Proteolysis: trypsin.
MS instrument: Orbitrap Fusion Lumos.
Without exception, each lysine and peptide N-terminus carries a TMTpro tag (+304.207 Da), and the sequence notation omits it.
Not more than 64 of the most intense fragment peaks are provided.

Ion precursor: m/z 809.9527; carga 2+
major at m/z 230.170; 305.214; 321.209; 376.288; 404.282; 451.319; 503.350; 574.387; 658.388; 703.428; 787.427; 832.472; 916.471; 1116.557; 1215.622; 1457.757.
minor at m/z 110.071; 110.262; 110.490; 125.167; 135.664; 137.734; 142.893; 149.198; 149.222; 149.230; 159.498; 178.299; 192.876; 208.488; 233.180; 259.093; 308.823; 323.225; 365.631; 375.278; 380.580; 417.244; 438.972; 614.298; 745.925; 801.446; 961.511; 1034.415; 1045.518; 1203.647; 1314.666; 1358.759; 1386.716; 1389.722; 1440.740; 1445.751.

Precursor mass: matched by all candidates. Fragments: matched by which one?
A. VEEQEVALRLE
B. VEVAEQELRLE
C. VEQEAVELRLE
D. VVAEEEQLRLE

Candidate D, VVAEEEQLRLE.

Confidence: confident
Fragment annotation:
* 259.09 = internal-EE
* 305.21 = tag ion
* 376.29 = a1
* 404.28 = b1
* 417.24 = y3
* 503.35 = b2
* 574.39 = b3
* 658.39 = y5
* 703.43 = b4
* 787.43 = y6
* 801.45 = precursor-17(2+)
* 832.47 = b5
* 916.47 = y7
* 961.51 = b6
* 1045.52 = y8
* 1116.56 = y9
* 1215.62 = y10
* 1358.76 = b9